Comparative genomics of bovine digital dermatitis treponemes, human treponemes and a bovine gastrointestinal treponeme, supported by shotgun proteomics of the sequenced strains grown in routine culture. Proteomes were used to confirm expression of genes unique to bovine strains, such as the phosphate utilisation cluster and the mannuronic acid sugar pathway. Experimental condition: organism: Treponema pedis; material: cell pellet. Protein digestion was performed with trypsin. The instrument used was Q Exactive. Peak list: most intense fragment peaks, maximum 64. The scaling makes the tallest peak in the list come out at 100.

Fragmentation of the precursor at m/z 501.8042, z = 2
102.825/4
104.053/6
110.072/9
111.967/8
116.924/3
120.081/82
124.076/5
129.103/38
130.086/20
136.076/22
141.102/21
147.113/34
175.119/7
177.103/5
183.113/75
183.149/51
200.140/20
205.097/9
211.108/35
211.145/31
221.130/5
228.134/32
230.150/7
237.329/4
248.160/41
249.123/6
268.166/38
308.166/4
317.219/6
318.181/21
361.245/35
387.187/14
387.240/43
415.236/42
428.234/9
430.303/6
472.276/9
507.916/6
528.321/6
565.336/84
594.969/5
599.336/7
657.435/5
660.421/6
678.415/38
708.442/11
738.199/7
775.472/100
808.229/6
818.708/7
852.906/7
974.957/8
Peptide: INPLGFLTK
Est. probability: 0.99
PTMs: none; Elemental formula: C48H79N11O12; Precursor mass error: +2.9 ppm; Precursor neutral mass: 1001.594 Da; Order not fixed by the main ion series: I1-N2, G5-F6
Annotation:
120.081,immonium F
129.103,y1-H2O
130.086,y1-NH3
147.113,y1
177.103,GF-CO internal
183.149,PL-CO internal
200.140,a2
205.097,GF internal
211.108,b2-NH3
211.145,PL internal
228.134,b2
230.150,y2-H2O
248.160,y2
268.166,PLG internal
318.181,LGF internal
361.245,y3
415.236,PLGF internal
528.321,PLGFL internal
565.336,y5
678.415,y6
775.472,y7